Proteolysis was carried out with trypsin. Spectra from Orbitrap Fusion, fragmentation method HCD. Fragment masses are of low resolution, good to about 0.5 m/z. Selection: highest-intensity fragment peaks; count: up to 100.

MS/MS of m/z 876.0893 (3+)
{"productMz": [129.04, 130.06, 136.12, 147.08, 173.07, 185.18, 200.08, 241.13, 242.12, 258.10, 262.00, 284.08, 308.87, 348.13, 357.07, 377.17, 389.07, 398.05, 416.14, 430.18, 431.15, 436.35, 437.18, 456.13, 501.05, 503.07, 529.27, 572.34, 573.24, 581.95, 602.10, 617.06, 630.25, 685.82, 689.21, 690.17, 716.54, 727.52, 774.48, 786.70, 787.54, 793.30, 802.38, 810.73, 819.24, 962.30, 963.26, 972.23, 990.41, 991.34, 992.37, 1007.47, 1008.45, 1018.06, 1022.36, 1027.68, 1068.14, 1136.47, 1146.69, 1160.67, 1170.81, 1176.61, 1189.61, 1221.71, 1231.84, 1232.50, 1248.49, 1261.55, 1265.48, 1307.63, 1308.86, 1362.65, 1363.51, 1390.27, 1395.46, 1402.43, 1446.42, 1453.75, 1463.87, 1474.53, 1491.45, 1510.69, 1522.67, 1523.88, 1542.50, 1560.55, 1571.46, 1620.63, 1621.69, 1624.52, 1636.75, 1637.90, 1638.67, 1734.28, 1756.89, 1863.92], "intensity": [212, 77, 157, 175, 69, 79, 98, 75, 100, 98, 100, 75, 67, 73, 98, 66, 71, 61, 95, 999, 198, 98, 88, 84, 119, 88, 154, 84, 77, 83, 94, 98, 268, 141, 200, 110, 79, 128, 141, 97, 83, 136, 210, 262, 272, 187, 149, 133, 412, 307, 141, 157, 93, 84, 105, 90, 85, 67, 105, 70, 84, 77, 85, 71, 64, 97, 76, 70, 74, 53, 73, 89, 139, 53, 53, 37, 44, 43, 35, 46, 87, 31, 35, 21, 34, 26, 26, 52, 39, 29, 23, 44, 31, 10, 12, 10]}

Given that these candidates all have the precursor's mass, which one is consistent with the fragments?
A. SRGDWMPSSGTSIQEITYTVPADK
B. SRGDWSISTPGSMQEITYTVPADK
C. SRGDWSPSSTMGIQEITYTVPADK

The answer is B, SRGDWSISTPGSMQEITYTVPADK. Counting the matched b and y ions gives 15 for A, 20 for B and 15 for C.

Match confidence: 99%
Identified fragments: [(147.08, "y1"), (262.00, "y2"), (430.18, "y4"), (529.27, "y5"), (630.25, "y6"), (793.30, "y7"), (1007.47, "y9"), (1136.47, "y10"), (1636.75, "y15"), (819.24, "y15++"), (416.14, "b4"), (602.10, "b5"), (689.21, "b6"), (802.38, "b7"), (990.41, "b9"), (1362.65, "b13"), (129.04, "y1-H2O"), (1522.67, "y14-NH3"), (284.08, "b3-NH3"), (398.05, "b4-H2O"), (136.12, "Imm-Y"), (431.15, "y4 13C"), (690.17, "b6 13C"), (991.34, "b9 13C"), (1008.45, "y9 13C")]